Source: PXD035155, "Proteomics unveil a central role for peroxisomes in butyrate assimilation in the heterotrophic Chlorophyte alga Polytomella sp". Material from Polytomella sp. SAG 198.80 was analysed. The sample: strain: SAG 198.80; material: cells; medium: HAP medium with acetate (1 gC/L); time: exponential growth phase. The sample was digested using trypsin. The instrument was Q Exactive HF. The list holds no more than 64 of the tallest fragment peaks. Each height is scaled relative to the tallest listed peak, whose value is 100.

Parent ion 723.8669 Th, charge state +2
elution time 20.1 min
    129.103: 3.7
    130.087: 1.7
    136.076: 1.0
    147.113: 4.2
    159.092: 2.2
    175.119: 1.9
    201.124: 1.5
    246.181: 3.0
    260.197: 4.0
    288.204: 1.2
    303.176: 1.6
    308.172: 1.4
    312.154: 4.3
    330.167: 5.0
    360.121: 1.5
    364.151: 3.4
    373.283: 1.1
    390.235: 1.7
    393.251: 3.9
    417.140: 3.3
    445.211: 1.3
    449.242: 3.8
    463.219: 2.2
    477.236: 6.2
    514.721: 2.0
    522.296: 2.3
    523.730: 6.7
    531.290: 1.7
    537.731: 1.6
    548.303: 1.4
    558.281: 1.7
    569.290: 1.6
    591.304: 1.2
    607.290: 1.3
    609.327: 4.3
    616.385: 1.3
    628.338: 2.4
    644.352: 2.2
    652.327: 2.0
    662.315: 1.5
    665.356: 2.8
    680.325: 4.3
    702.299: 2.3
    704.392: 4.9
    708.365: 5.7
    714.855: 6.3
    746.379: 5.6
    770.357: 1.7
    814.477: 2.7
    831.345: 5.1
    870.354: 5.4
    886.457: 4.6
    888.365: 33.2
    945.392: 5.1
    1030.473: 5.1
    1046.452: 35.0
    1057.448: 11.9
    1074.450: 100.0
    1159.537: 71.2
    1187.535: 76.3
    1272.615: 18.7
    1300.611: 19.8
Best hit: EASREEEGWIIK [99%]
Modified residues: none
Elemental formula: C63H99N17O22
Theoretical neutral mass: 1445.7151 Da
Mass error: +2.9 ppm
Protein match: glucose-1-phosphate adenylyltransferase (PPAR00522_LOCUS19355, A0A7S0VIW4)
Residues: 226-237
Neutral mass: 1445.719 Da
Ions assigned: y1-H2O (129.103), y1-NH3 (130.087), y1 (147.113), W immonium (159.092), y2 (260.197), y3 (373.283), b9 2+ (537.731), y5 (616.385), b6 (702.299), precursor-H2O 2+ (714.855), b7 (831.345), b8-H2O (870.354), b8 (888.365), a9 (1046.452), b9 (1074.450), a10 (1159.537), b10 (1187.535), a11 (1272.615), b11 (1300.611)